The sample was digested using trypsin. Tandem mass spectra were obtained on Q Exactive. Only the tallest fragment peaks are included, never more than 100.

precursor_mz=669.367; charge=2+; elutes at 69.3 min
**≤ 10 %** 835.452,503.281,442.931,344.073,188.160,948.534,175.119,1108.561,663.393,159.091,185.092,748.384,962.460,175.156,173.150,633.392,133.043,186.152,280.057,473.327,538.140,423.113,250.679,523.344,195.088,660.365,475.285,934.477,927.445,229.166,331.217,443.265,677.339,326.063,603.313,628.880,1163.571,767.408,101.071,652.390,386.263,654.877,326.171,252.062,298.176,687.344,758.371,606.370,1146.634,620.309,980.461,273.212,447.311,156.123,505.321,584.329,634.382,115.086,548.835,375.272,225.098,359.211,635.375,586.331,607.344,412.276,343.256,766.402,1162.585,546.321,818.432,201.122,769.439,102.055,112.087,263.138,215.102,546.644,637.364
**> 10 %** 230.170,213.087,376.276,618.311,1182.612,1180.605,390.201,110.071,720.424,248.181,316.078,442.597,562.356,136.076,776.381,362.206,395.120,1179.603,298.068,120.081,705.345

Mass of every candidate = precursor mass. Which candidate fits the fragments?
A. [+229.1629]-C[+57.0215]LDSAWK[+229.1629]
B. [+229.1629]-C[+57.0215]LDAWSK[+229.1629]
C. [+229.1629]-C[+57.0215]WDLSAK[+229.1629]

Answer: A, [+229.1629]-C[+57.0215]LDSAWK[+229.1629].

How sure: very strong
Assigned peaks:
| m/z | ion |
|---|---|
| 230.170 | tag ion |
| 376.276 | y1 |
| 618.311 | b3 |
| 390.201 | b1 |
| 720.424 | y4 |
| 562.356 | y2 |
| 776.381 | b5 |
| 362.206 | a1 |
| 705.345 | b4 |
| 835.452 | y5 |
| 503.281 | b2 |
| 948.534 | y6 |
| 159.091 | immonium W |
| 748.384 | a5 |
| 962.460 | b6 |
| 633.392 | y3 |
| 133.043 | immonium C(cam) |
| 660.365 | p-H2O^2+ |
| 475.285 | a2 |
| 758.371 | b5-H2O |
| 818.432 | y5-NH3 |